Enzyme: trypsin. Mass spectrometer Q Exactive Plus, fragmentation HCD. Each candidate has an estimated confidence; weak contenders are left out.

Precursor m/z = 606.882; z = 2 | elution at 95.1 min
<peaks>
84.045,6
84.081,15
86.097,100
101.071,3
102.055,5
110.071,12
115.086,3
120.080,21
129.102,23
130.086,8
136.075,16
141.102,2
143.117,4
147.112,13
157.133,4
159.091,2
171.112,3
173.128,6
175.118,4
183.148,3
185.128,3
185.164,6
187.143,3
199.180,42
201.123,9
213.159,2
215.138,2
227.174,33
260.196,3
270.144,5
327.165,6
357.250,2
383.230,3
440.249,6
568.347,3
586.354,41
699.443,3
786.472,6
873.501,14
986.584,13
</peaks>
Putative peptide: ILLSSIPGTAIK (99%)
Molecular formula: C56H101N13O16; Theoretical neutral mass: 1211.7489 Da; Bonds covered: 7 of 11; Precursor neutral mass: 1211.749 Da; Order not fixed by the main ion series: P7-A10
Identified fragments:
86.10	immonium L/I
199.18	a2
586.35	y6
227.17	b2
129.10	y1-H2O
84.08	immonium K-NH3
873.50	y9
986.58	y10
147.11	y1
201.12	internal-LS
130.09	y1-NH3
327.17	internal-PGTA
440.25	internal-PGTAI
173.13	internal-LS-CO
786.47	y8
157.13	internal-AI-CO
260.20	y2
699.44	y7
568.35	y6-H2O
185.13	internal-AI